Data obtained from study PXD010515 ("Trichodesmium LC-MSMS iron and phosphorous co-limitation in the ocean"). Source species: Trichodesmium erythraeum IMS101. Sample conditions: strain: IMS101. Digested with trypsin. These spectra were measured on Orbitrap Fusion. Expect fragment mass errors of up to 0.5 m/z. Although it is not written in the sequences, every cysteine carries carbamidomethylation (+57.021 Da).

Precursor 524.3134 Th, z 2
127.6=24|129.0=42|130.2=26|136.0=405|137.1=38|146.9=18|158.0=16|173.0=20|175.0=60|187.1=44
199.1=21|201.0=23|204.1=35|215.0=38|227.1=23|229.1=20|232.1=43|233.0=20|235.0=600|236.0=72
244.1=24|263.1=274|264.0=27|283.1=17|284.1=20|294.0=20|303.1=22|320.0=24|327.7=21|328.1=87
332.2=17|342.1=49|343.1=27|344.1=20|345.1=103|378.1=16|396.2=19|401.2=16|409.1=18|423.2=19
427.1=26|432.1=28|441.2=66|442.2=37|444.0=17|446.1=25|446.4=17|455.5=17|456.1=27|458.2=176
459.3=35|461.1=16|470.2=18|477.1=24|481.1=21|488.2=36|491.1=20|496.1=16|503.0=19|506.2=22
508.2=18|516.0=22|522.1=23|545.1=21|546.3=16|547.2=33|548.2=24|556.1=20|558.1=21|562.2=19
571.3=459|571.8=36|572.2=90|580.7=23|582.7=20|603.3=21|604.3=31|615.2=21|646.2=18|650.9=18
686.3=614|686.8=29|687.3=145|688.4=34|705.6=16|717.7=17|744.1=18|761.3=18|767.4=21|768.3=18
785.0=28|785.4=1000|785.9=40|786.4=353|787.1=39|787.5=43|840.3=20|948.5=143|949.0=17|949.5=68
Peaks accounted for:
136.0  imm Y
175.0  y1
215.0  y2-NH3
232.1  y2
235.0  a2
263.1  b2
328.1  y3-NH3
345.1  y3
441.2  y4-NH3
458.2  y4
477.1  b4
571.3  y5
686.3  y6
767.4  y7-H2O
785.4  y7
948.5  y8
Peptide matches:
#1 VYVDILLGR	0.99
Precursor error: -0.2 ppm
Share of listed intensity explained: 61%
Taxon: Trichodesmium erythraeum
Neutral mass: 1046.612 Da
Order not fixed by the main ion series: none